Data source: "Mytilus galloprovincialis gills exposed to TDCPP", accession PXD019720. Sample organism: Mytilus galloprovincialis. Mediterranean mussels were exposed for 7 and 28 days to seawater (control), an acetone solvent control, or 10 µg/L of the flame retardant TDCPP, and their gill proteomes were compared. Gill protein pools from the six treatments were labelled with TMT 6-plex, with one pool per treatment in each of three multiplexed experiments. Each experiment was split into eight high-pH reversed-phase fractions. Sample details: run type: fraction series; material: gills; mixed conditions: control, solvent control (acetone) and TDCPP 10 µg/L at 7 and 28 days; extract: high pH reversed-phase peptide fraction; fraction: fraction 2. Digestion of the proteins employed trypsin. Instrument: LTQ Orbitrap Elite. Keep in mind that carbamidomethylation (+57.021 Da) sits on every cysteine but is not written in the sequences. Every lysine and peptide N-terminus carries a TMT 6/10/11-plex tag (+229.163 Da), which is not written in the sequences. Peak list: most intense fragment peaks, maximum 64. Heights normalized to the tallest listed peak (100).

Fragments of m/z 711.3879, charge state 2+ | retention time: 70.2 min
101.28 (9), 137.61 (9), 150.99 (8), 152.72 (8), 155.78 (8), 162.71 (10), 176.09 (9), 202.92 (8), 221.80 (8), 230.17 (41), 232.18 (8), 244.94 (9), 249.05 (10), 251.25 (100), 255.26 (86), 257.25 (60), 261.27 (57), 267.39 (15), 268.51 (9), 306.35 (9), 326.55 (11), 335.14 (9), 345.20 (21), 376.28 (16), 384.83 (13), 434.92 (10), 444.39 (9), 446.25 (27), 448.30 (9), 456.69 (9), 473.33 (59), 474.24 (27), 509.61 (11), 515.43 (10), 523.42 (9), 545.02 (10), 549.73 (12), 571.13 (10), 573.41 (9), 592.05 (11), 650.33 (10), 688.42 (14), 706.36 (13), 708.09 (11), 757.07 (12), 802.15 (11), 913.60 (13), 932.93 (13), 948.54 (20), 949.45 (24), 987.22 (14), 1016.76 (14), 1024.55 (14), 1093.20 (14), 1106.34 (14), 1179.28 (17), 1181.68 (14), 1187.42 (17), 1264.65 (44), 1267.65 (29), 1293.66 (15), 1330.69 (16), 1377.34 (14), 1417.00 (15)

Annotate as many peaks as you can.
376.28  y1 +K
473.33  y2 +P
688.42  y4 +TN
948.54  y6 +PY
345.20  b1 +D
474.24  b2 +E
949.45  b6
446.25  a2
230.17  whole tag

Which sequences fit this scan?
DEPYTNPK
Match confidence: 0.95
Lower-ranked matches: none

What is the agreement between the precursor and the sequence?
Expected m/z 711.3875; deviation +0.6 ppm.